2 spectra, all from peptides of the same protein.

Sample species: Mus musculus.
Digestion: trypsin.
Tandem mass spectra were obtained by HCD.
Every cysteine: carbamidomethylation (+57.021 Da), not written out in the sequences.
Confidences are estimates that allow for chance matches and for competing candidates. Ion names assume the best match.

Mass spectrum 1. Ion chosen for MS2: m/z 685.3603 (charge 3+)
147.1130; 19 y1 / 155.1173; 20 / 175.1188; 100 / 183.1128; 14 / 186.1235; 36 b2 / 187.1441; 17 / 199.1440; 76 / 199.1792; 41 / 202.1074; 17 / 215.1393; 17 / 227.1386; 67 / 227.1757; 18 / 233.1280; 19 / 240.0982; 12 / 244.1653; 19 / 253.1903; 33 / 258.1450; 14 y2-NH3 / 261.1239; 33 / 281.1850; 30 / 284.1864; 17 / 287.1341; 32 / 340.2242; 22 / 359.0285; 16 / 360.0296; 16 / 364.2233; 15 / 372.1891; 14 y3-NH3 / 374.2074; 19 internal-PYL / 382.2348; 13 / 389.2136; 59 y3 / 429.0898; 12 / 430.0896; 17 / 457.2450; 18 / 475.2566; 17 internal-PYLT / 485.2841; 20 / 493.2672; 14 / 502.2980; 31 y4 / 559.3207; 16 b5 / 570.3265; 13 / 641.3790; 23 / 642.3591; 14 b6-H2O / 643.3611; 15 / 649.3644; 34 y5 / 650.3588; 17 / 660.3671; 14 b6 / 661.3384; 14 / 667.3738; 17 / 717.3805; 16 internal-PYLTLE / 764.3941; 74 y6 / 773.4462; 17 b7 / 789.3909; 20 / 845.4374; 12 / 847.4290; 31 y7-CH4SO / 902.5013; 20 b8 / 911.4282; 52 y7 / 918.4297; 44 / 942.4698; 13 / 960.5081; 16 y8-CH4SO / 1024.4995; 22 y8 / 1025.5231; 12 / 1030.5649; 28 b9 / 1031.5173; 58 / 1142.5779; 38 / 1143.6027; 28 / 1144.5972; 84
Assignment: GKPYLTLEQLM[Oxidation]DFINQK (0.99)

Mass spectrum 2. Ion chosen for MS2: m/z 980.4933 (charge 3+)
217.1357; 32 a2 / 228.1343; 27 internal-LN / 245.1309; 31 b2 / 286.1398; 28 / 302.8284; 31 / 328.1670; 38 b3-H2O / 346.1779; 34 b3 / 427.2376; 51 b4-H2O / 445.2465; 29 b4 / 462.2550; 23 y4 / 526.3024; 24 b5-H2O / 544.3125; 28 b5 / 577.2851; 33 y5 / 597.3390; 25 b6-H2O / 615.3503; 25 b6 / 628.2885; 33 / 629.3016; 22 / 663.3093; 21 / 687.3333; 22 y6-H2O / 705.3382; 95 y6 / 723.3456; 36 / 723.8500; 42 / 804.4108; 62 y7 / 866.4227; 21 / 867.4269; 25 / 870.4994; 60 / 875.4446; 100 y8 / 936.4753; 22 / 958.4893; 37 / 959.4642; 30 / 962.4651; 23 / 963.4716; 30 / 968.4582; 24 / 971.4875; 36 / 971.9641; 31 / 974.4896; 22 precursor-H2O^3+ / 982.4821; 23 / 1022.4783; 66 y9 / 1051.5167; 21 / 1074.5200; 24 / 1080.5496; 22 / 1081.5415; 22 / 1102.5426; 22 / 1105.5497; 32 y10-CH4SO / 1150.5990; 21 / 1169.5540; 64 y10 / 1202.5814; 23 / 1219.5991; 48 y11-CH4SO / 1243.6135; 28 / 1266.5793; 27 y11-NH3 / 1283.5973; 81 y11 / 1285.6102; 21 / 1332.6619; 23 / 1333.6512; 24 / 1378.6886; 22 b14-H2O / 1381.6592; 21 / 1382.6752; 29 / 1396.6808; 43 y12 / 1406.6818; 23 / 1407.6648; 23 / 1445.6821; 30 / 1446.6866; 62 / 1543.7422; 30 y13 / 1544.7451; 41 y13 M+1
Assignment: LMTVVAGPDPVNTTFLNFM[Oxidation]AVQDDTVK (0.99)

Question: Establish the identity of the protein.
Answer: 1-phosphatidylinositol 4,5-bisphosphate phosphodiesterase beta-3 (Plcb3, P51432).

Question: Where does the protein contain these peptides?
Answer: LMTVVAGPDPVNTTFLNFMAVQDDTVK (103-129), GKPYLTLEQLMDFINQK (237-253).

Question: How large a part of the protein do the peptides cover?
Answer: The peptides include 44 of the 1234 residues of the protein (4%).